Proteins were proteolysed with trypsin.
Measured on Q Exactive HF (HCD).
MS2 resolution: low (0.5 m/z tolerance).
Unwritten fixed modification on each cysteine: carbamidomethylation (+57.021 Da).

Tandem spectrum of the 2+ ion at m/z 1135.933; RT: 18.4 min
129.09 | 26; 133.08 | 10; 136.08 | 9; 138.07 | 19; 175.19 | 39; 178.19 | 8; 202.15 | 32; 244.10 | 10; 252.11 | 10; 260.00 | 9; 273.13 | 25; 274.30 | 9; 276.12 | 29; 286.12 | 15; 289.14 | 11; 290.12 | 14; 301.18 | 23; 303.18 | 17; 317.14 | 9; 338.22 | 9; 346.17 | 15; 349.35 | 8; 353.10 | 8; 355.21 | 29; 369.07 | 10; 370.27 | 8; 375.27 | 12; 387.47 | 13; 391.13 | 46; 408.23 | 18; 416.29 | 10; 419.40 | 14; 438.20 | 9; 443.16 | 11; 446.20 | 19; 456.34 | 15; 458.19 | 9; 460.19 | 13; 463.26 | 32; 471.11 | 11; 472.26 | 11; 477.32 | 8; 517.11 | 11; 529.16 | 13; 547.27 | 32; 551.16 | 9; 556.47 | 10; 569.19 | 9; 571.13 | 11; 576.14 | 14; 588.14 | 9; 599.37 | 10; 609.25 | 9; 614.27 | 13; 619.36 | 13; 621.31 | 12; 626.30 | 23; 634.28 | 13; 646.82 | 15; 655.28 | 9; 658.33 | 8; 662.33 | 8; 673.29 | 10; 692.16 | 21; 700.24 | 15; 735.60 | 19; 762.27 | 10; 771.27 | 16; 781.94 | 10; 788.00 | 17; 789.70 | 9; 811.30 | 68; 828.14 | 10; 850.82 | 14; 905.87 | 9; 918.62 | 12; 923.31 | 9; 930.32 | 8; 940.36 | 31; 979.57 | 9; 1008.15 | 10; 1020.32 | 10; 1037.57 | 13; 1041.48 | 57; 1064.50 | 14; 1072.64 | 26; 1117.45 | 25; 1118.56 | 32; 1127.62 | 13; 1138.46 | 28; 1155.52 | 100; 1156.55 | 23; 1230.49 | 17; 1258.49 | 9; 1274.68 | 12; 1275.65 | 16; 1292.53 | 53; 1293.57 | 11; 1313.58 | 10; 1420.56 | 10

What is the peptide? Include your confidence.
SGGVCDDCQHNTEGQYCQR
Match probability: 99%

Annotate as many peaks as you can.
m/z 175.19: y1
m/z 303.18: y2
m/z 463.26: y3
m/z 626.30: y4
m/z 811.30: y6
m/z 940.36: y7
m/z 1041.48: y8
m/z 1155.52: y9
m/z 1292.53: y10
m/z 646.82: y10++
m/z 1420.56: y11
m/z 905.87: y14++
m/z 202.15: b3
m/z 301.18: b4
m/z 576.14: b6
m/z 1230.49: b11
m/z 446.20: y3-NH3
m/z 609.25: y4-NH3
m/z 1138.46: y9-NH3
m/z 443.16: b5-H2O
m/z 673.29: b7-H2O
m/z 1313.58: b12-H2O
m/z 273.13: a4
m/z 136.08: imm. Y
m/z 1156.55: y9 M+1
m/z 1293.57: y10 M+1

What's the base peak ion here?
The peak at m/z 1155.52 is assigned to y9, which represents the last 9 residues (NTEGQYCQR), charge 1+.

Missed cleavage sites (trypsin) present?
No missed sites.

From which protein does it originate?
Netrin-4 (NTN4, Q9HB63), residues 355 to 373.

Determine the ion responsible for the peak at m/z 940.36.
The signal at m/z 940.36 corresponds to y7, namely the last 7 residues (EGQYCQR), charge 1+.